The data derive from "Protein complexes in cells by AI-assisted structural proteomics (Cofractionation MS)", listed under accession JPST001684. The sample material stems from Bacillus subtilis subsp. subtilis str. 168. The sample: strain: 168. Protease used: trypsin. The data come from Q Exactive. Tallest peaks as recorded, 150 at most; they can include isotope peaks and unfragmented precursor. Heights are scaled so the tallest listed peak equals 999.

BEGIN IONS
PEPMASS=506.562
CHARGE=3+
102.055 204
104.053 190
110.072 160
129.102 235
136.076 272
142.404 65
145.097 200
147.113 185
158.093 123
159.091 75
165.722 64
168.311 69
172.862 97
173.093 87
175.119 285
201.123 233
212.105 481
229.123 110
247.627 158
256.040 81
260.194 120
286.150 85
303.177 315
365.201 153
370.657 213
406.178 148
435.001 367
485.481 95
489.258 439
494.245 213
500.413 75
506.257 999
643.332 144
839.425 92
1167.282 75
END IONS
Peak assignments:
- y4, 489.258
- y3, 303.177
- y1, 175.119
- b6(2+), 370.657
- b4, 494.245
- immonium E, 102.055
- immonium M, 104.053
- immonium H, 110.072
- b4(2+), 247.627
- b3, 365.201
- b7(2+), 406.178
- y6-CH4SO, 643.332
- y1-NH3, 158.093
- y3-NH3, 286.150
- immonium W, 159.091
Interpretation: RAHEMDAAM[Oxidation]WGAR (99%)
Molecular formula: C62H96N22O19S2; Calculated mass: 1516.6664 Da; Matched intensity: 42%; Backbone bonds with an ion: 7 of 12; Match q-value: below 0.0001; Measured neutral mass: 1516.664 Da